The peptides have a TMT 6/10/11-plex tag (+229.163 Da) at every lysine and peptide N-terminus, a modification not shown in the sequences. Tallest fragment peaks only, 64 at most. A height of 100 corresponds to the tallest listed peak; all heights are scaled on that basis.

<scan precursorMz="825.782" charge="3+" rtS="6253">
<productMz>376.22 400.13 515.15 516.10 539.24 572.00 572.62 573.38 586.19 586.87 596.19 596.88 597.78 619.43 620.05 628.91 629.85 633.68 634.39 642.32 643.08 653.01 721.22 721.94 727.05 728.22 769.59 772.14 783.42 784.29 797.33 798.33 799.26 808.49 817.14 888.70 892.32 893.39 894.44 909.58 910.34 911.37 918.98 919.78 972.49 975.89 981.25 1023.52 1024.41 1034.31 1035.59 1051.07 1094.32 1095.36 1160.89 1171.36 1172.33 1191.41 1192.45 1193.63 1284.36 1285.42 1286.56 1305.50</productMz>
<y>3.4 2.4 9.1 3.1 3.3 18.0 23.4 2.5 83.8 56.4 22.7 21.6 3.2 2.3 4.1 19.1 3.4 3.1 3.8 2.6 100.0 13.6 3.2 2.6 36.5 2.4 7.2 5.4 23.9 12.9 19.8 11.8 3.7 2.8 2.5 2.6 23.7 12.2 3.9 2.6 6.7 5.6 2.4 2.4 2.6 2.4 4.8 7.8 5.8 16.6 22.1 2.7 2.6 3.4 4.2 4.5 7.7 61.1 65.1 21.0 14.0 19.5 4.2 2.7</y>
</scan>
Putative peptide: IGDQEFDHLPALLE(-h2o)FYK (0.85); or another sequence or form (0.15)
Molecular formula: C112[13C]8H177N23[15N]2O31; Matched intensity: 56%; Protein: Crk-like protein (CRKL, P46109); Precursor neutral mass: 2474.324 Da
Ions assigned:
m/z 376.22: y1 +K
m/z 539.24: y2 +Y
m/z 797.33: y4 +E(-h2o)F
m/z 910.34: y5 +L
m/z 1023.52: y6 +L
m/z 1191.41: y8 +PA
m/z 596.19: y8^2
m/z 653.01: y9^2 +L
m/z 721.22: y10^2 +H
m/z 400.13: b2 +IG
m/z 515.15: b3 +D
m/z 772.14: b5 +QE
m/z 1034.31: b7 +FD
m/z 1171.36: b8 +H
m/z 586.19: b8^2
m/z 1284.36: b9 +L
m/z 727.05: b11^2 +PA
m/z 783.42: b12^2 +L
m/z 892.32: y5-H2O
m/z 643.08: b4 or b9^2
m/z 516.10: b3 iso1
m/z 798.33: y4 iso1
m/z 893.39: y5-H2O iso1
m/z 1024.41: y6 iso1

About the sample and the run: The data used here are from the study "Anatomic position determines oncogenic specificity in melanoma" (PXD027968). The sample under study is from Homo sapiens. The sample: strain: WM3918; material: melanoma cells; genotype: CRKL overexpression; extract: anti-V5 immunoprecipitation; multiplexed groups: V5-tagged CRKL bait (6 replicates) and untagged CRKL control (5 replicates). Digestion enzyme: trypsin. Acquired on Orbitrap Fusion Lumos with CID. Fragments were measured at unit resolution, so match them within 0.5 m/z.